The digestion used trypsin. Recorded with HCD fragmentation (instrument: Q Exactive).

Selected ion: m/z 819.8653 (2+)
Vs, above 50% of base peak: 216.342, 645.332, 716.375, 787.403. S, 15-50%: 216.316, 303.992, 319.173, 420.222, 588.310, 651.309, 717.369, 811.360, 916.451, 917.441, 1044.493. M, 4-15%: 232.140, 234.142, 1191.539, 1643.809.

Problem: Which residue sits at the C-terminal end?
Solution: R, arginine.

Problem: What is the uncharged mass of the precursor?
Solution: Mass (neutral) 1637.716 Da, computed as (m/z − 1.00728) × 2.

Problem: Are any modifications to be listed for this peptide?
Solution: Yes. Modification(s): oxidation on M3 and oxidation on M5.

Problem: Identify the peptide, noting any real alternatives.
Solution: ATM[+15.9949]QM[+15.9949]QEAAGPATSGR, probability 0.99

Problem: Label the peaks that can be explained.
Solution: 232.140 y2, 319.173 y3, 420.222 y4, 588.310 y6, 645.332 y7, 716.375 y8, 787.403 y9, 916.451 y10, 1044.493 y11, 1191.539 y12, 651.309 y13-H2O^2, 811.360 p-NH3^2

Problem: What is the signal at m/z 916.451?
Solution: At m/z 916.451 the ion is y10, which denotes the last 10 residues (EAAGPATSGR), charge 1+.

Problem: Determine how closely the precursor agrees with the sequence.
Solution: The calculated m/z is 819.8642, so the error is +1.4 ppm.

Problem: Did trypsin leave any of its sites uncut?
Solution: No.

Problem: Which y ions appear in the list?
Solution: y2, y3, y4, y6, y7, y8, y9, y10, y11 and y12.